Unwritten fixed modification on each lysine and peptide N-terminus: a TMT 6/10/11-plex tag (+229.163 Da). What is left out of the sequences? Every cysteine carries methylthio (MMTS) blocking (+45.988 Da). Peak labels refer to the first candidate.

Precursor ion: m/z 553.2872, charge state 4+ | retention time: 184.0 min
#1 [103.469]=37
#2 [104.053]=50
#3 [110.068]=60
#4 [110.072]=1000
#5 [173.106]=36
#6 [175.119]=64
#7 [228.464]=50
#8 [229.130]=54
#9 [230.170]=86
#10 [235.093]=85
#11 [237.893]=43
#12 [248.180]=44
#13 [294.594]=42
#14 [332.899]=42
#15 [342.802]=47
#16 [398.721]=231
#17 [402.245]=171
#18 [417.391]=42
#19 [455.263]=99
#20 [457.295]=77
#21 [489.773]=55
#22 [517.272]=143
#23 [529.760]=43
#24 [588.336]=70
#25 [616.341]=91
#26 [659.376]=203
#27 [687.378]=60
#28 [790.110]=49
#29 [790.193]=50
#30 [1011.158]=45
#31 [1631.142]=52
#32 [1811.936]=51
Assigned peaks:
- y1 +R, 175.119
- y4 +GVA, 402.245
- y5 +N(+0.98), 517.272
- y6 +V, 616.341
- y7 +A, 687.378
- b2 +IN, 457.295
- b3 +M, 588.336
- b4 +A, 659.376
- b5(2+) +H, 398.721
- b6(2+) +L, 455.263
- b7(2+) +C, 529.760
- y2-NH3, 229.130
- Imm-M, 104.053
- Imm-H, 110.072
- tag ion, 230.170
Plausible peptides: {"INMAHLCIAGSHAVN(+0.98)GVAR": "very high, 99%"}
Modifications: deamidation on N15 | Molecular formula: C90[13C]4H157N28[15N]O26S3 | Monoisotopic mass: 2209.1121 Da | Error: +3.4 ppm | Share of listed intensity explained: 75% | Source protein: Glycogen phosphorylase, muscle form (PYGM, P00489) | Location: 440-458 | Protein's organism: Oryctolagus cuniculus | Measured neutral mass: 2209.120 Da | Residues the ladder does not order: I1-N2, I8-H12, G16-A18

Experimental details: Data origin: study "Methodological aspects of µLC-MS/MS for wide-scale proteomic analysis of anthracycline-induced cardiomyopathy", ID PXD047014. This one is from Oryctolagus cuniculus. The digestion used trypsin. Tandem mass spectra were obtained on Q Exactive by means of HCD fragmentation.